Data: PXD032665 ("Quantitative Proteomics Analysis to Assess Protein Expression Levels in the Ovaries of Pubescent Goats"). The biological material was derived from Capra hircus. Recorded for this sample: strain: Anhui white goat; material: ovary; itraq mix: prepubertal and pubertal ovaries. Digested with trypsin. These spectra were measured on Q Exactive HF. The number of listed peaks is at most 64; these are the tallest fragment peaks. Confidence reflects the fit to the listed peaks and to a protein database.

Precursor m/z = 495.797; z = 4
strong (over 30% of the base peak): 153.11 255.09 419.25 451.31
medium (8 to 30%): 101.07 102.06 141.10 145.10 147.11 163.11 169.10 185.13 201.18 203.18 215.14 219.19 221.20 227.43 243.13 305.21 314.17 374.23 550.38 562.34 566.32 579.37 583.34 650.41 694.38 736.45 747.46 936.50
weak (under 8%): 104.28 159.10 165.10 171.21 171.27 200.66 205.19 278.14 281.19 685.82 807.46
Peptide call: [iTRAQ8plex]-NFQLELALPAQK[iTRAQ8plex]
Confidence: 0.99
Modified residues: an iTRAQ 8-plex tag on the N-terminus and an iTRAQ 8-plex tag on K12
Molecular formula: C77[13C]14H150N22[15N]2O24
Calculated mass: 1979.1665 Da
Intensity explained: 41%
Cleavages seen: 9 of 11
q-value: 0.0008
Protein match: Antiviral innate immune response receptor RIG-I (RIGI, A0A8C2R0L0)
Position in protein: 339-350
Neutral mass: 1979.159 Da
Interpreted peaks: 101.07 imm(Q), 102.06 imm(E), 305.21 tag ion, 314.17 internal-ELA, 374.23 y4++, 419.25 b1, 451.31 y1, 562.34 y2-NH3, 566.32 b2, 579.37 y2, 650.41 y3, 694.38 b3, 747.46 y4, 807.46 b4, 936.50 b5